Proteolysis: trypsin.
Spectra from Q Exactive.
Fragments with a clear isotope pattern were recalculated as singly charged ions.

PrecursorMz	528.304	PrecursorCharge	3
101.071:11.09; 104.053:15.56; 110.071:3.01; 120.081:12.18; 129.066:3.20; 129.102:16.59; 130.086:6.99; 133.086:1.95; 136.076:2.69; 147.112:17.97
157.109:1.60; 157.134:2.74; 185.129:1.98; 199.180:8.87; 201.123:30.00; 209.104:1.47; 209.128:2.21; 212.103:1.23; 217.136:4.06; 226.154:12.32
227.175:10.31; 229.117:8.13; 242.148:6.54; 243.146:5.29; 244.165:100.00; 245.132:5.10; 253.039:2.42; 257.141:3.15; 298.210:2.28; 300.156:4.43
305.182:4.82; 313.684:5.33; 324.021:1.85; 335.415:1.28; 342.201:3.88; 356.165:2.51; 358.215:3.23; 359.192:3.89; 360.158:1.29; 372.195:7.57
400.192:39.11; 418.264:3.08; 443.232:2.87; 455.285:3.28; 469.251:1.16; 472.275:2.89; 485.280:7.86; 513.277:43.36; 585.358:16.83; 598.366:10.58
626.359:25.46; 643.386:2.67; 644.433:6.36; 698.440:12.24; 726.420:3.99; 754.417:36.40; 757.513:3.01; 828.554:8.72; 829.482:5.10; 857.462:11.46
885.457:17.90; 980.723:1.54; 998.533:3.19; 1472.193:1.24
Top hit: RNEILQMLLLDPK
Posterior probability: 0.99
Alternative assignments: none in contention
Calculated monoisotopic mass: 1581.8912 Da
Bond coverage: 10 of 12
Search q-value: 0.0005
Fragment annotation: 101.071 (immonium Q) | 104.053 (immonium M) | 129.102 (y_1-H2O+) | 130.086 (y_1-NH3+) | 147.112 (y_1+) | 199.180 (internal IL-CO) | 201.123 (internal LD-CO) | 217.136 (internal ML-CO) | 226.154 (y_2-H2O+) | 227.175 (internal IL) | 229.117 (internal LD) | 242.148 (internal LQ) | 244.165 (y_2+) | 245.132 (internal ML) | 257.141 (b_4++) | 313.684 (b_5++) | 342.201 (internal LLD) | 358.215 (internal MLL) | 359.192 (y_3+) | 372.195 (a_3+) | 400.192 (b_3+) | 443.232 (b_7++) | 455.285 (internal LLLD) | 472.275 (y_4+) | 485.280 (a_4+) | 513.277 (b_4+) | 585.358 (y_5+) | 598.366 (a_5+) | 626.359 (b_5+) | 698.440 (y_6+) | 726.420 (a_6+) | 754.417 (b_6+) | 829.482 (y_7+) | 857.462 (a_7+) | 885.457 (b_7+) | 998.533 (b_8+)